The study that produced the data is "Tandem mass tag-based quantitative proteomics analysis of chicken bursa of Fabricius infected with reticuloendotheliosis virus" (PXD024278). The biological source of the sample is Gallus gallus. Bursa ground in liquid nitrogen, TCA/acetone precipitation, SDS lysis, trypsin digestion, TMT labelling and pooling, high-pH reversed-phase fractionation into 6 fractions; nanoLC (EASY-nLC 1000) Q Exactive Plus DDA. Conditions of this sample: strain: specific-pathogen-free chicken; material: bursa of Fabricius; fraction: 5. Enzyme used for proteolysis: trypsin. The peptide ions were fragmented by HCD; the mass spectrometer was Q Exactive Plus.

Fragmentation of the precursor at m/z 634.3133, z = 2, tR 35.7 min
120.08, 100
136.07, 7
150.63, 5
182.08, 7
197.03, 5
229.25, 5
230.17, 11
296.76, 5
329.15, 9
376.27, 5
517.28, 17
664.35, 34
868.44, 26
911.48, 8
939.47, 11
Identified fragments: 182.08 y1 +Y, 329.15 y2 +F, 517.28 b3 +(tmt)-ATD, 664.35 b4 +F, 868.44 b6 +FG, 939.47 b7 +A, 911.48 a7, 120.08 immonium F, 136.07 immonium Y, 230.17 whole tag
Hits:
#1 (tmt)-ATDFFGAFY (99%)
Modified residues: a TMT 6/10/11-plex tag on the N-terminus
Precursor error: -0.3 ppm
Bond coverage: 5 of 8
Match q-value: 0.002
Peptide ends: one end was not made by the enzyme
Residues the ladder does not order: A1-D3, F5-G6